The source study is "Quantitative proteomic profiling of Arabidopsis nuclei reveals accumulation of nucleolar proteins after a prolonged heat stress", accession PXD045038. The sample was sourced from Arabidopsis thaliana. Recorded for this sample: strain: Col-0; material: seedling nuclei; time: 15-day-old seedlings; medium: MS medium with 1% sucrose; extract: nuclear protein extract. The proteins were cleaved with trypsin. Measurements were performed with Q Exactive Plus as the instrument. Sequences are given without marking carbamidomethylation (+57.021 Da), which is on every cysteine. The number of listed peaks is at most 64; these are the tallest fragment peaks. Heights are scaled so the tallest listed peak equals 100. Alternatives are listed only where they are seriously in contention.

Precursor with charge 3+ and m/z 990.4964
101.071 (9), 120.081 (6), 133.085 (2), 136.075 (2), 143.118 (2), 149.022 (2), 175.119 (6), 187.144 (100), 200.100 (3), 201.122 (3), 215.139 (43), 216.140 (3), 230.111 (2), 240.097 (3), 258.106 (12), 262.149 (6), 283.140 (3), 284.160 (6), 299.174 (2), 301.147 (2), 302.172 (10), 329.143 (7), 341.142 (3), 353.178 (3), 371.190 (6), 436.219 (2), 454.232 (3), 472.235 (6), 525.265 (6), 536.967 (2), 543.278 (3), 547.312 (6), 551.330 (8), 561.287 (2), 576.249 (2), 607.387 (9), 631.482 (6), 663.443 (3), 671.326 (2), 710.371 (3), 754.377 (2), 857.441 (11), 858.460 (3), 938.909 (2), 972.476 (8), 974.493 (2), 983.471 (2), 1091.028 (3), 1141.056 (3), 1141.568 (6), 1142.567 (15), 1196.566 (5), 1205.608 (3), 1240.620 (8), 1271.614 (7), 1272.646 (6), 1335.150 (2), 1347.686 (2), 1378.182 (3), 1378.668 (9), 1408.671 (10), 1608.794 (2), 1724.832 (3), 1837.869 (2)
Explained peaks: 175.119 -> y1, 262.149 -> y2, 547.312 -> y5, 710.371 -> y6, 857.441 -> y7, 972.476 -> y8, 543.278 -> y9++, 1142.567 -> y10, 1271.614 -> y11, 1408.671 -> y12, 1608.794 -> y14, 983.471 -> y17++, 1141.056 -> y20++, 1240.620 -> y22++, 1378.182 -> y25++, 215.139 -> b2, 302.172 -> b3, 561.287 -> b6, 974.493 -> y17-H2O++, 1196.566 -> y21-NH3++, 284.160 -> b3-H2O, 371.190 -> b4-H2O, 472.235 -> b5-H2O, 671.326 -> b7-H2O, 187.144 -> a2, 200.100 -> int AQ, 201.122 -> int LS, 230.111 -> int QT, 283.140 -> int TAQ-H2O, 301.147 -> int TAQ, 101.071 -> immonium Q, 120.081 -> immonium F, 136.075 -> immonium Y
Peptide: TLSSTAQTTIEIDSLHEGIDFYATISR - 0.99
Calculated mass: 2968.4666 Da | Intensity explained: 71% | Cleavages seen: 17 of 26 | Stretches of unproven order: T1-L2, S4-T5, T8-I10, E11-D13, S14-L15, A23-I25